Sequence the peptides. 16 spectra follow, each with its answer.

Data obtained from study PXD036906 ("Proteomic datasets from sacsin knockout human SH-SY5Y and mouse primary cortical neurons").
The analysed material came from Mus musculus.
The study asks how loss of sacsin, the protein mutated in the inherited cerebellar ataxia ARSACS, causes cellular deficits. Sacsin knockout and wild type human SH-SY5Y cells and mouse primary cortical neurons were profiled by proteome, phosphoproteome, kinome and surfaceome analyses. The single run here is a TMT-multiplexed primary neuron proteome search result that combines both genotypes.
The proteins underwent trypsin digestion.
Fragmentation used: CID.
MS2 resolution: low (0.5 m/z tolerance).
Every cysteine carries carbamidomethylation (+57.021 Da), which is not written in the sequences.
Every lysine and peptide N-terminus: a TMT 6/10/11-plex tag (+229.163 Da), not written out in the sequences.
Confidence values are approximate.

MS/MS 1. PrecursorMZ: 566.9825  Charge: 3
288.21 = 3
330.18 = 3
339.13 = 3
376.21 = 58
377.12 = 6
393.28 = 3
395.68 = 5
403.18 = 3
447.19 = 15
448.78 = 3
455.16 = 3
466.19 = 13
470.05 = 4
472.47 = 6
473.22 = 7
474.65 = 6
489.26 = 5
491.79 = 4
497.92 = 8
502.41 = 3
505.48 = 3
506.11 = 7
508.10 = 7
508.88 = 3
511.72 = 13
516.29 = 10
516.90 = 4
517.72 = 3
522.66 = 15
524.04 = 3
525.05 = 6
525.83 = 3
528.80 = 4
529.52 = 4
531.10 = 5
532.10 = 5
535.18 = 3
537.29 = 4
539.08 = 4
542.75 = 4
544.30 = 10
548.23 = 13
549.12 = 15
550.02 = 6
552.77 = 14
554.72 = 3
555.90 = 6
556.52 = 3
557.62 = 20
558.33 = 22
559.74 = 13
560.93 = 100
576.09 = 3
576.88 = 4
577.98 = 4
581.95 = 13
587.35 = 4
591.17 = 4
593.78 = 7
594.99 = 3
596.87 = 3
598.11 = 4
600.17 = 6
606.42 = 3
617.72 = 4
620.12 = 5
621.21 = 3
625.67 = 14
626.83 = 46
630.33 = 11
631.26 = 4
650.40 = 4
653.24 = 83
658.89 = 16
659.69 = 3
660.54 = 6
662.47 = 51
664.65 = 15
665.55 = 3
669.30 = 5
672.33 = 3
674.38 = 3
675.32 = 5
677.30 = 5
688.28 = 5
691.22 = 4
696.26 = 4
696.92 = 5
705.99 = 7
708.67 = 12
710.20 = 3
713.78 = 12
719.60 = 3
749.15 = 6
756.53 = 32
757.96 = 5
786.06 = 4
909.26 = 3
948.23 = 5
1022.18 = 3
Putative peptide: AFMAVCIETAK
Conf.: secure
Competing matches: none found
Identified fragments: 376.21 y1+ | 377.12 y1+ isotope | 447.19 y2+ | 511.72 b7++ | 516.29 y7-H2O++ | 548.23 y3+ | 626.83 b9++ or y9++ | 650.40 b4+ | 653.24 b10-H2O++ | 662.47 b10++ | 677.30 y4+

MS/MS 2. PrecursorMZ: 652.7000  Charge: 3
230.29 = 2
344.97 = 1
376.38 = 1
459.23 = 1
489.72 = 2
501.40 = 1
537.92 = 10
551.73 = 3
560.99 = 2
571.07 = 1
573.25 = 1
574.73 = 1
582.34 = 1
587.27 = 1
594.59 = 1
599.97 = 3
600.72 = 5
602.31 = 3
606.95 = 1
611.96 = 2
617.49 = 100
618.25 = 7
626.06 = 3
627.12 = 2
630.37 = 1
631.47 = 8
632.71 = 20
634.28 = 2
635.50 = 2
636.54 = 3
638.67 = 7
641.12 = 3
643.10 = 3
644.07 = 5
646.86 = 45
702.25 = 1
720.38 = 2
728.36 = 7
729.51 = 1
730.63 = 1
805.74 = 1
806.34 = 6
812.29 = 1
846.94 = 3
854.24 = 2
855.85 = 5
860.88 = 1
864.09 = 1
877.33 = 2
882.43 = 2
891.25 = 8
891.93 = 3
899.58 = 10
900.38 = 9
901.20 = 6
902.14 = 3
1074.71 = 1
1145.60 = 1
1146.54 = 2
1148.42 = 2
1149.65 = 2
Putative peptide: DRPFKPYNFSAR
Conf.: secure
Competing matches: none found
Identified fragments: 537.92 y11+++ | 600.72 b6++ | 646.86 parent-H2O+++ | 806.34 y11++ | 846.94 b10-H2O++ | 854.24 y7+ | 855.85 b10++ | 891.25 b11++

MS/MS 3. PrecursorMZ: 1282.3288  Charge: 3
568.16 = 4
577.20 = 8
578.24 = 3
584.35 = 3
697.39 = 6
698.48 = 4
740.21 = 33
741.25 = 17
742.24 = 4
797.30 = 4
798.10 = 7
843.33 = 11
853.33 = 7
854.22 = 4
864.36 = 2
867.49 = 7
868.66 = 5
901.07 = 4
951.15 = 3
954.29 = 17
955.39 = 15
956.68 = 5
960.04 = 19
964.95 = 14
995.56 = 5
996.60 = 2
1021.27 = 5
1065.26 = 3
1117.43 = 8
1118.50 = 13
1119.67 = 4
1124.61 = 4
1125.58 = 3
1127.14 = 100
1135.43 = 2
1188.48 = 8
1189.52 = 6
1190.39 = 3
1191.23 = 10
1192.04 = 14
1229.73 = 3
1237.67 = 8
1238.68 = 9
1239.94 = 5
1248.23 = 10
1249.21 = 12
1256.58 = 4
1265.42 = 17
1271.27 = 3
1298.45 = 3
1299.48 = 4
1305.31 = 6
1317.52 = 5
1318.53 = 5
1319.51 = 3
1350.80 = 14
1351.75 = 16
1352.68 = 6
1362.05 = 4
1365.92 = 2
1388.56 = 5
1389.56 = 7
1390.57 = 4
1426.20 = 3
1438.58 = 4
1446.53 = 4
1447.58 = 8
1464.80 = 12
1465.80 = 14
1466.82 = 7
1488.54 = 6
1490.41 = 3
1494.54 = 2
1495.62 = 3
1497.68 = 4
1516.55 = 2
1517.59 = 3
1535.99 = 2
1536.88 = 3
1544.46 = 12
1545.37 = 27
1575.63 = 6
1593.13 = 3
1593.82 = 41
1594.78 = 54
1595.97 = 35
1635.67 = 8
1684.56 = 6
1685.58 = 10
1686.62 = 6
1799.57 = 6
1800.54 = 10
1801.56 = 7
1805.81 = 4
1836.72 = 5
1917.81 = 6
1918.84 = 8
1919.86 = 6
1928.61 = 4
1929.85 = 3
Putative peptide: QILLGIQELLNEPNIQDPAQAEAYTIYCQNR
Conf.: secure
Competing matches: none found
Identified fragments: 577.20 y4+ | 578.24 y4+ isotope | 584.35 b3+ | 697.39 b4+ | 698.48 b4+ isotope | 740.21 y5+ | 741.25 y5+ isotope | 843.33 y14++ | 853.33 y6+ | 854.22 y6+ isotope | 867.49 b6+ | 868.66 b6+ isotope | 954.29 y7+ | 960.04 b15++ | 995.56 b7+ | 996.60 b7+ isotope | 1117.43 y8+ | 1124.61 b8+ | 1125.58 b8+ isotope | 1188.48 y9+ | 1189.52 y9+ isotope | 1191.23 y20++ | 1237.67 b9+ | 1248.23 y21++ | 1299.48 y10-H2O+ | 1317.52 y10+ | 1350.80 b10+ | 1388.56 y11+ | 1464.80 b11+ | 1516.55 y12+ | 1544.46 b26-H2O++ | 1593.82 b12+

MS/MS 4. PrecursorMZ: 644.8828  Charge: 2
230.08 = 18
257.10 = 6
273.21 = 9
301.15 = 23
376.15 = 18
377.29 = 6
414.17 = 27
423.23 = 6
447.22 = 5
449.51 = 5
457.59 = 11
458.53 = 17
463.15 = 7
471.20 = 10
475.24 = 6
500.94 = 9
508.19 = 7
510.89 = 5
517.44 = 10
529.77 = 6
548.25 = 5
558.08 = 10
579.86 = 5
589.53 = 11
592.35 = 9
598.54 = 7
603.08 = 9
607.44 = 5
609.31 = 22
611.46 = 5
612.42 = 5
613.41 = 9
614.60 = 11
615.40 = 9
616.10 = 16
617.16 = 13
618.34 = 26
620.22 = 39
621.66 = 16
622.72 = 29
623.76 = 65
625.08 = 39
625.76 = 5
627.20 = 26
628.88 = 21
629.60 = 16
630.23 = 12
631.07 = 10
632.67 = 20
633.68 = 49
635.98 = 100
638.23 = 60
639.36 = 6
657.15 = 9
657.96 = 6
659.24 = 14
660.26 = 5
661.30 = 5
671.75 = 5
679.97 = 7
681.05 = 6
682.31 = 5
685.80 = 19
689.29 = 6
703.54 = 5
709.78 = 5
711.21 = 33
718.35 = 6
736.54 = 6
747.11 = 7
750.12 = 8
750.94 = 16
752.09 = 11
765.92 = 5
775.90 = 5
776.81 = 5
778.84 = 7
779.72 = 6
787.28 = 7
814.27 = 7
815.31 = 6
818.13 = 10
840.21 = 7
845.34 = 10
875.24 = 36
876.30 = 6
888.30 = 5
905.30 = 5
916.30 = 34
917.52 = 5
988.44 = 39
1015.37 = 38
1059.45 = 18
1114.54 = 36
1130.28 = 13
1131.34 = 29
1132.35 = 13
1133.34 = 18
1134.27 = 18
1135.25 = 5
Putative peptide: ALGSTWAVVR
Conf.: secure
Competing matches: none found
Identified fragments: 257.10 y2-NH3+ | 273.21 a1+ | 301.15 b1+ | 414.17 b2+ | 471.20 b3+ | 630.23 y5+ | 635.98 parent-H2O++ | 659.24 b5+ | 660.26 b5+ isotope | 845.34 b6+ | 875.24 y8+ | 876.30 y8+ isotope | 916.30 b7+ | 988.44 y9+ | 1015.37 b8+ | 1114.54 b9+

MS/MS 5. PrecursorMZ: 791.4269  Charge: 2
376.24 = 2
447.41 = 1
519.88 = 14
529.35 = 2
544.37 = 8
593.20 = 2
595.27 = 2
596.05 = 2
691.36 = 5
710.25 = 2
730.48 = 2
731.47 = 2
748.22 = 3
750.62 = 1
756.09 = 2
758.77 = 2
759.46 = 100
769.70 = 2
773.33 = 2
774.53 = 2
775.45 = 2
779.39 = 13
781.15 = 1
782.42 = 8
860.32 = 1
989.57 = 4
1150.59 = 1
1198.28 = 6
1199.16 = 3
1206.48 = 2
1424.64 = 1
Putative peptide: M(ox)TDEEILEK
Conf.: probable
Competing matches: none found
Identified fragments: 376.24 y1+ | 593.20 b3+ | 731.47 y4+ | 782.42 parent-H2O++ | 989.57 y6+

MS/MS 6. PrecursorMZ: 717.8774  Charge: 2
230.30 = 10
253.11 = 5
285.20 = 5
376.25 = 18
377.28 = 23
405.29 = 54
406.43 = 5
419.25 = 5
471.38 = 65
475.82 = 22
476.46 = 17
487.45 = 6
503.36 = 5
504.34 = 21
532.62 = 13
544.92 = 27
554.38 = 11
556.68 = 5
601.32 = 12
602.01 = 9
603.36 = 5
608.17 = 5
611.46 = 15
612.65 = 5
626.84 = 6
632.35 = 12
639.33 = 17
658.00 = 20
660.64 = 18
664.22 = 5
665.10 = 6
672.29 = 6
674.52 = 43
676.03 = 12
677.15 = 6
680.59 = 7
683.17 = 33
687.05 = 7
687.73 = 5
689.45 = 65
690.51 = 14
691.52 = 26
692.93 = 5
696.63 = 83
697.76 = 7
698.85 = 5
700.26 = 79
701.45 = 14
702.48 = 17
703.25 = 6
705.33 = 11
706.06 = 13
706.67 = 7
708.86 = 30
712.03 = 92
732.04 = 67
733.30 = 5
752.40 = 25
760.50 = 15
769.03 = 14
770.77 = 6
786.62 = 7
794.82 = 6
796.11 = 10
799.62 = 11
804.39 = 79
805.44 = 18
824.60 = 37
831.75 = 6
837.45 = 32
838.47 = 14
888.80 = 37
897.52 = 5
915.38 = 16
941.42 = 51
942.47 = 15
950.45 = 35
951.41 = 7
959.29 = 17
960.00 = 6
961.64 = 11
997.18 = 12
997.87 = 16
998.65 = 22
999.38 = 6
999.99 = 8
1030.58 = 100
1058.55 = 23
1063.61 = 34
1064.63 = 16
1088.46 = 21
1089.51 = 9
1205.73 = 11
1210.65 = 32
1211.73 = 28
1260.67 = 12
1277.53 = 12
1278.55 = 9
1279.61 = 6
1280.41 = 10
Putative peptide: FVYLYDTER
Conf.: secure
Competing matches: none found
Identified fragments: 377.28 b1+ | 405.29 y3+ | 406.43 y3+ isotope | 476.46 b2+ | 611.46 a3+ | 639.33 b3+ | 683.17 y5+ | 708.86 parent-H2O++ | 752.40 b4+ | 897.52 b5-H2O+ | 1030.58 b6+ | 1058.55 y8+ | 1260.67 b8+

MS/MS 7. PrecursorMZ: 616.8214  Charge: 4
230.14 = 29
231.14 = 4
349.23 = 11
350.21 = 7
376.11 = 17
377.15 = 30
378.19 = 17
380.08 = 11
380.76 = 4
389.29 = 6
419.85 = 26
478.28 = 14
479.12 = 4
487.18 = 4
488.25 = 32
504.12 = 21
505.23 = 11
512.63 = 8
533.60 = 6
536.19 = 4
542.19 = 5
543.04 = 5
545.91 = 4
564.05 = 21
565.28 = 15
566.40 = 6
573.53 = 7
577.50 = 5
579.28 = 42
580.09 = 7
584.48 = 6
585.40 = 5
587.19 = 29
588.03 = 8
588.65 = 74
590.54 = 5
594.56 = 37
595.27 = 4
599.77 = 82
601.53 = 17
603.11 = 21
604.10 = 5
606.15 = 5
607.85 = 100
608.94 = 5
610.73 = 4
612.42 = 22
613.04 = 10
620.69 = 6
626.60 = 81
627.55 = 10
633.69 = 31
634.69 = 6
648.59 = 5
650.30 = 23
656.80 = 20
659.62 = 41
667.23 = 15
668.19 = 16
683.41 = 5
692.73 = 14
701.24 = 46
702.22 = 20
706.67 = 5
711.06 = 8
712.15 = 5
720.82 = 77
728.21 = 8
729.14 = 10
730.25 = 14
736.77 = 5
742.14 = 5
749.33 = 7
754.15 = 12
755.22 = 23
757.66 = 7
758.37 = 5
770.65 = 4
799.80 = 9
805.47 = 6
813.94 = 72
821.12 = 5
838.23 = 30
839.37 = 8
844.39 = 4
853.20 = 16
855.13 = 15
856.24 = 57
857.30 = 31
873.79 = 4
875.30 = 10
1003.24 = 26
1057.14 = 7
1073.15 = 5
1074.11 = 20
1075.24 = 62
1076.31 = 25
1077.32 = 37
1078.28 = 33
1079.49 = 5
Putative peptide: GNSDRPLNDNQWHNVVITR
Conf.: secure
Competing matches: none found
Identified fragments: 380.08 b5++ | 419.85 y7++ or b6-H2O++ | 488.25 y4+ | 587.19 y5+ | 588.03 y5+ isotope | 588.65 b13+++ | 599.77 b9++ | 603.11 b4+ | 604.10 b4+ isotope | 612.42 parent-H2O++++ | 626.60 b14+++ | 633.69 y10++ | 656.80 b10++ | 659.62 y16+++ or b15+++ | 692.73 b16+++ | 701.24 y6+ | 702.22 y6+ isotope | 720.82 b11++ | 813.94 b12++ | 838.23 y7+ | 839.37 y7+ isotope | 853.20 y14++ | 856.24 b6+ | 857.30 b6+ isotope

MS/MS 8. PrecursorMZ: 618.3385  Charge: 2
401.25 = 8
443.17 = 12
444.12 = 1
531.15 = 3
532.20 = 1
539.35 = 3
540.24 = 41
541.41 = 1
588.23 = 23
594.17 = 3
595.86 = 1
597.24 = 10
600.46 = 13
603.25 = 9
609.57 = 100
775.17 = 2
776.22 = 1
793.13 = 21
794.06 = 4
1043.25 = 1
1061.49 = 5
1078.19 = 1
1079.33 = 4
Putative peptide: GRPPSSYSR
Conf.: probable
Competing matches: none found
Identified fragments: 443.17 b2+ | 444.12 b2+ isotope | 531.15 b8++ | 540.24 b3+ | 541.41 b3+ isotope | 609.57 parent-H2O++ | 793.13 y7+ | 794.06 y7+ isotope | 1061.49 b8+

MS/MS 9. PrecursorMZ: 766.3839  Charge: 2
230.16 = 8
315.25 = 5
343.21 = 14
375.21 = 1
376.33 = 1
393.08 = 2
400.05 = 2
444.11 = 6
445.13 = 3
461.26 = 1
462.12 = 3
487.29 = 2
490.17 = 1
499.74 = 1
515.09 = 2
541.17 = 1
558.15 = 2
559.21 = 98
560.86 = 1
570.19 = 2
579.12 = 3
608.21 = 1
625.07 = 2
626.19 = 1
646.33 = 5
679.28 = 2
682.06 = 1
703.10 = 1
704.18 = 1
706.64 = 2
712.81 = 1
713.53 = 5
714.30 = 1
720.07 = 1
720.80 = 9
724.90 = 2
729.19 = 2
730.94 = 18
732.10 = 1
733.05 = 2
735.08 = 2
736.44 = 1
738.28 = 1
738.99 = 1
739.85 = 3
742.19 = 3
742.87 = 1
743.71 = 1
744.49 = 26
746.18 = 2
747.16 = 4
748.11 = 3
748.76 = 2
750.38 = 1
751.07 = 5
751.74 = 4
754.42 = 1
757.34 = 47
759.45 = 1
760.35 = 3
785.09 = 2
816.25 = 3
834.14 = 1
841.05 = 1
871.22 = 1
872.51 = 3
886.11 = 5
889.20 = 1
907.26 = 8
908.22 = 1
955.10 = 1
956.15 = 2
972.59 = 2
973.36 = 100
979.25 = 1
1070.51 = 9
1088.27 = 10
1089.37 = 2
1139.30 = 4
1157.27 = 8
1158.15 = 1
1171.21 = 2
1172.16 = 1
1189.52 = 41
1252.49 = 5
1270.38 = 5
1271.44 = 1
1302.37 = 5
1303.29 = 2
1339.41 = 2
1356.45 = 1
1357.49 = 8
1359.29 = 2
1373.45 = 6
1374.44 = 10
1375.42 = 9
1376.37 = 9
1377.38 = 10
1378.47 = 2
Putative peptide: ITDSTCYSLSR
Conf.: secure
Competing matches: none found
Identified fragments: 315.25 a1+ | 343.21 b1+ | 462.12 y4+ | 559.21 b3+ | 625.07 y5+ | 646.33 b4+ | 729.19 b5-H2O+ | 747.16 b5+ | 748.11 b5+ isotope | 757.34 parent-H2O++ | 785.09 y6+ | 886.11 y7+ | 907.26 b6+ | 908.22 b6+ isotope | 973.36 y8+ | 1070.51 b7+ | 1088.27 y9+ | 1089.37 y9+ isotope | 1139.30 b8-H2O+ | 1157.27 b8+ | 1158.15 b8+ isotope | 1189.52 y10+ | 1252.49 b9-H2O+ | 1270.38 b9+ | 1271.44 b9+ isotope | 1357.49 b10+

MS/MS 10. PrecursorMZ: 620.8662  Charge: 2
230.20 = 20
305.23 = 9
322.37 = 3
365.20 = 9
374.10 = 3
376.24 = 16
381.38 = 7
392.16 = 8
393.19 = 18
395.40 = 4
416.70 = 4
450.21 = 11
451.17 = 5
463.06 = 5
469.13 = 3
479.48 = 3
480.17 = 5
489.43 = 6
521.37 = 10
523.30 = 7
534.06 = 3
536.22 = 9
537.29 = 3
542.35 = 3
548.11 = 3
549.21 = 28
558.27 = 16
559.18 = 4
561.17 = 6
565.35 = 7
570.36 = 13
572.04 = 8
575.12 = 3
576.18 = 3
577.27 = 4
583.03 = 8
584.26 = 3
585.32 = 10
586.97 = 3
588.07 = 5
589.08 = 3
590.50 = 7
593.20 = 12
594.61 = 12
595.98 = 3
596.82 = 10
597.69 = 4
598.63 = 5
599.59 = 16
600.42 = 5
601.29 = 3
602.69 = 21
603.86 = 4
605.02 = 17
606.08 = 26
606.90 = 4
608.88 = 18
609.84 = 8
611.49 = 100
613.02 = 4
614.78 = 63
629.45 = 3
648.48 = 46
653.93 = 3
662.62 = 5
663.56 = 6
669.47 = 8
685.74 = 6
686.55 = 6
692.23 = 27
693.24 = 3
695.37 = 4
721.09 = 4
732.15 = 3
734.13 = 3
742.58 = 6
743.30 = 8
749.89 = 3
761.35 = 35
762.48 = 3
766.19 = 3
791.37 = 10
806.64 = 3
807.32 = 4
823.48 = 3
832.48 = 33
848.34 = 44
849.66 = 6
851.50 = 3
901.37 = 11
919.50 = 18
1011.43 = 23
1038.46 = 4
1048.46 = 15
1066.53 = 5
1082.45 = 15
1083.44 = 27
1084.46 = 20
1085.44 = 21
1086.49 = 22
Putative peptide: YGVVIASFR
Conf.: secure
Competing matches: none found
Identified fragments: 365.20 a1+ | 392.16 y3-NH3+ | 393.19 b1+ | 450.21 b2+ | 480.17 y4+ | 521.37 a3+ | 549.21 b3+ | 593.20 y5+ | 611.49 parent-H2O++ | 648.48 b4+ | 692.23 y6+ | 693.24 y6+ isotope | 743.30 b5-H2O+ | 761.35 b5+ | 762.48 b5+ isotope | 791.37 y7+ | 832.48 b6+ | 848.34 y8+ | 901.37 b7-H2O+ | 919.50 b7+ | 1048.46 b8-H2O+ | 1066.53 b8+

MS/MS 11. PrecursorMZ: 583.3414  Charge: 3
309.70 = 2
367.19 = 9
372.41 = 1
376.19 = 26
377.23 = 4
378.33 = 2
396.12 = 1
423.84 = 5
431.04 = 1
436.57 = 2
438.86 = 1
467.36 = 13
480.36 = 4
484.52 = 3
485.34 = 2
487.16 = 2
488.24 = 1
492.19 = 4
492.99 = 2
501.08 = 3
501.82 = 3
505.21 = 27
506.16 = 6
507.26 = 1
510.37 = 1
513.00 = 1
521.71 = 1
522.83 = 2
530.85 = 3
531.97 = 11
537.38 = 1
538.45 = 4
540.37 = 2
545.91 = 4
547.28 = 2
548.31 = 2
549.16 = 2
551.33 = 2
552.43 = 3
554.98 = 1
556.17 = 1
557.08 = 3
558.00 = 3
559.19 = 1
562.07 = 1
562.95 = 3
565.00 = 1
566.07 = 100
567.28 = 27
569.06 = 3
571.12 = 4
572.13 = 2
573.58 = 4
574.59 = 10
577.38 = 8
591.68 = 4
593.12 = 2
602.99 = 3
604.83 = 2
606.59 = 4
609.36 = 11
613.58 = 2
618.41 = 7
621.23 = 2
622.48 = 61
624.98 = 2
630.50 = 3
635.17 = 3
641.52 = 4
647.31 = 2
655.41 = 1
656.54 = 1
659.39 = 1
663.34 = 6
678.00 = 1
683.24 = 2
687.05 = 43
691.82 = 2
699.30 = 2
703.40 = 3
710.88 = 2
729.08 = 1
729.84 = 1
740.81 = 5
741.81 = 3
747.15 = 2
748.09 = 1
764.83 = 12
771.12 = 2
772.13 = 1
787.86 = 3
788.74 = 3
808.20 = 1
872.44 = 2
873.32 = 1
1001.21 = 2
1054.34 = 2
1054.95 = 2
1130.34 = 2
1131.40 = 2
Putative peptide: LLSEVTEELEK
Conf.: probable
Competing matches: none found
Identified fragments: 376.19 y1+ | 505.21 y2+ | 506.16 y2+ isotope | 566.07 b8++ | 618.41 y3+ | 622.48 b9++ | 687.05 b10++ | 703.40 y10++

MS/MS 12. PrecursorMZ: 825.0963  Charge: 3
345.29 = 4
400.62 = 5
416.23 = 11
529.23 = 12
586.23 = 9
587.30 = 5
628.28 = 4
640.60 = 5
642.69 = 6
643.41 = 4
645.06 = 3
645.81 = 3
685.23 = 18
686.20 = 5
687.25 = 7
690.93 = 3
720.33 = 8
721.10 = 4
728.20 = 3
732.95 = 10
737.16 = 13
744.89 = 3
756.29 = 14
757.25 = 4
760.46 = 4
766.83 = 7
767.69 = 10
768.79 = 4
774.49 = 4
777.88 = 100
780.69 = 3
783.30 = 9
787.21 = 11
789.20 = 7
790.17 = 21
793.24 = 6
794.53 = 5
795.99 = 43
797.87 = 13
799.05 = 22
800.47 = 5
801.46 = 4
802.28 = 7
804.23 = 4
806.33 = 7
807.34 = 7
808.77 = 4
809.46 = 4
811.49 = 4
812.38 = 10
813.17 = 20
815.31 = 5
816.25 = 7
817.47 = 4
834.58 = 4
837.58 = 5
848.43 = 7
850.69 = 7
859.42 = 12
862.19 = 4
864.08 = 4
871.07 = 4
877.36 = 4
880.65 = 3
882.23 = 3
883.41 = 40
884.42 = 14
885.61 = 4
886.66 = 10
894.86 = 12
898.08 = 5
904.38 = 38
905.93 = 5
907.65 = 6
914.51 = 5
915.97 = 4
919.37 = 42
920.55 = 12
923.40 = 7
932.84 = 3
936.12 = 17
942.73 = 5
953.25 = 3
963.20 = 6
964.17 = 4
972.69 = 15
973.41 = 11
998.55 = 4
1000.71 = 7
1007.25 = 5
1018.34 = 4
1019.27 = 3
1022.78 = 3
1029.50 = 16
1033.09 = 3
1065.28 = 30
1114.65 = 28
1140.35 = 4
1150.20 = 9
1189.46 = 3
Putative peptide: LFTEYPCGSGNVYAGVLAVAR
Conf.: secure
Competing matches: none found
Identified fragments: 416.23 y4+ | 529.23 y5+ | 628.28 y6+ | 685.23 y7+ | 686.20 y7+ isotope | 720.33 b4+ | 756.29 y8+ | 757.25 y8+ isotope | 777.88 b12++ | 795.99 y16++ | 859.42 b13++ | 883.41 b5+ | 884.42 b5+ isotope | 894.86 b14++ | 919.37 y9+ | 920.55 y9+ isotope | 972.69 b16++ | 1029.50 b17++ | 1065.28 b18++ | 1114.65 b19++ | 1140.35 b7+ | 1150.20 b20++ | 1189.46 y12+

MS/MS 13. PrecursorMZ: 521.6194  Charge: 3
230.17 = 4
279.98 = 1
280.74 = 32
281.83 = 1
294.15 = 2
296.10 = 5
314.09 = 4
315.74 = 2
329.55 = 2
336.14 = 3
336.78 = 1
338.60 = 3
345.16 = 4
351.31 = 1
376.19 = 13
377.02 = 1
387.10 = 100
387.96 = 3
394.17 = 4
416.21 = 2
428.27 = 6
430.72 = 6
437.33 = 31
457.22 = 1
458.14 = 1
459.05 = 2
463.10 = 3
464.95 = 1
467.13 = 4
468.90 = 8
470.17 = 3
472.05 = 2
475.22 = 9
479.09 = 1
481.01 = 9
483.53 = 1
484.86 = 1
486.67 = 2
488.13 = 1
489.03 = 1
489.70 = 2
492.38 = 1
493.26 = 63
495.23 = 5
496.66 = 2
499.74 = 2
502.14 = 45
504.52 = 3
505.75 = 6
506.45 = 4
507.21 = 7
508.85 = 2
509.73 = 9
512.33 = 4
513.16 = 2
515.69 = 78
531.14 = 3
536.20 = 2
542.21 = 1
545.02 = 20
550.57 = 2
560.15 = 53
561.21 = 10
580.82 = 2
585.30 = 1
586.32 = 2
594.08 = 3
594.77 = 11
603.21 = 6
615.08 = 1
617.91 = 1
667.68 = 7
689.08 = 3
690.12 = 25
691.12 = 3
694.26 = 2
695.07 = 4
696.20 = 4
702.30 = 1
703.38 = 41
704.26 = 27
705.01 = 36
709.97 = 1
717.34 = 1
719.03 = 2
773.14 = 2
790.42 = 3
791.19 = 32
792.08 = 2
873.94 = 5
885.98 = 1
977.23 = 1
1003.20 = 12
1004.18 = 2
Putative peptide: SSASQPSEPSK
Conf.: probable
Competing matches: none found
Identified fragments: 280.74 y3++ | 376.19 y1+ | 377.02 y1+ isotope | 394.17 b6++ | 437.33 y6++ | 463.10 y2+ | 475.22 b3+ | 493.26 b8-H2O++ | 502.14 b8++ | 515.69 parent-H2O+++ | 545.02 y8++ | 560.15 y3+ | 561.21 y3+ isotope | 594.77 b10++ | 689.08 y4+ | 690.12 b5+ | 691.12 b5+ isotope | 1003.20 b8+ | 1004.18 b8+ isotope

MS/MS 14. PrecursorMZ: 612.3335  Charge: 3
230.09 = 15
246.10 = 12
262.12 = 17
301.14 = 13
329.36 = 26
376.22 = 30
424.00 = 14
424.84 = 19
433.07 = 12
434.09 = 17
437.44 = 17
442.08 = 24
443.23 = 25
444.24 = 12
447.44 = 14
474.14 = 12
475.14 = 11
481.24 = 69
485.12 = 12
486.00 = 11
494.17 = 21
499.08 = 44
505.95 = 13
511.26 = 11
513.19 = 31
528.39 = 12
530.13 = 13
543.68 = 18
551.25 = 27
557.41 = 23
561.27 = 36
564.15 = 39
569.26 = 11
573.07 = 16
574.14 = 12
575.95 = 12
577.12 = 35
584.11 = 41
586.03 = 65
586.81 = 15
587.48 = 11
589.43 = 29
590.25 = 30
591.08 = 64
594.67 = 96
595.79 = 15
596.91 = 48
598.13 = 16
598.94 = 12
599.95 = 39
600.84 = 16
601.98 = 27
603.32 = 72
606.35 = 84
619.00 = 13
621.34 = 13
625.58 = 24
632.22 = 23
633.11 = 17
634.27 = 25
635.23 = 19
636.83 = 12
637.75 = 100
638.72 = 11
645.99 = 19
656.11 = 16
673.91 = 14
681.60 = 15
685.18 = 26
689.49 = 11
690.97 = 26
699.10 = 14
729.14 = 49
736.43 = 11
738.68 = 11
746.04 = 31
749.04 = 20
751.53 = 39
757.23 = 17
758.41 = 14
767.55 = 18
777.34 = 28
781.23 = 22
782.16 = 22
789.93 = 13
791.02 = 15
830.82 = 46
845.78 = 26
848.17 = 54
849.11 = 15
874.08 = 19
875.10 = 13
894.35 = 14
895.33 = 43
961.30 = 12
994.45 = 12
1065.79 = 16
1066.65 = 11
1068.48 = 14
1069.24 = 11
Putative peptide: AYDGLVIQNASDIAR
Conf.: secure
Competing matches: none found
Identified fragments: 246.10 y2+ | 437.44 y8++ | 474.14 y4+ | 481.24 b7++ | 494.17 y9++ | 543.68 y10++ | 561.27 y5+ | 599.95 y11++ | 606.35 parent-H2O+++ | 632.22 y6+ | 637.75 b10++ | 738.68 b12++ | 746.04 y7+ | 749.04 b5+ | 830.82 b14++ | 848.17 b6+ | 849.11 b6+ isotope | 874.08 y8+ | 875.10 y8+ isotope | 961.30 b7+

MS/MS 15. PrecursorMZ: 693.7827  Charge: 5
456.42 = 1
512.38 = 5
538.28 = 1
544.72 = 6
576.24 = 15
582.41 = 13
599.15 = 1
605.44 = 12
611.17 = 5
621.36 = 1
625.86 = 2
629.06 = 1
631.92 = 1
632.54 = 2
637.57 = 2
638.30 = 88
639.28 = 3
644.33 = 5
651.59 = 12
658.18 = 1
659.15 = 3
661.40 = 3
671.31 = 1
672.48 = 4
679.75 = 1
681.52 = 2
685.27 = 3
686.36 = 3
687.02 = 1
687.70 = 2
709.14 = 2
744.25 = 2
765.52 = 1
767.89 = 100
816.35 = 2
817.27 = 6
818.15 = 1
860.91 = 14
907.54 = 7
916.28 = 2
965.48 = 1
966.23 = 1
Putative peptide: TKGDTPASAAGDTLSVPAPAVQHEDTIK
Conf.: probable
Competing matches: none found
Identified fragments: 644.33 b9++ | 767.89 y12++ | 860.91 y14++

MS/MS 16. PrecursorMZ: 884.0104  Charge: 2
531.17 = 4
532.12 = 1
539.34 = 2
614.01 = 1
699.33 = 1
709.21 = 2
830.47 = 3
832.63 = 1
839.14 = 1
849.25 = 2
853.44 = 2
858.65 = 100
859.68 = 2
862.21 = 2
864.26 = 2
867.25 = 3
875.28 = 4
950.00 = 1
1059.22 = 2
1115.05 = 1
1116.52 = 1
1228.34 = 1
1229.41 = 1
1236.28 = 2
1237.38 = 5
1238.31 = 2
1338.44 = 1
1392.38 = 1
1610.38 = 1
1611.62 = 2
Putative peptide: TVTPAMVEGIYK
Conf.: probable
Competing matches: none found
Identified fragments: 531.17 b3+ | 532.12 b3+ isotope | 830.47 b6+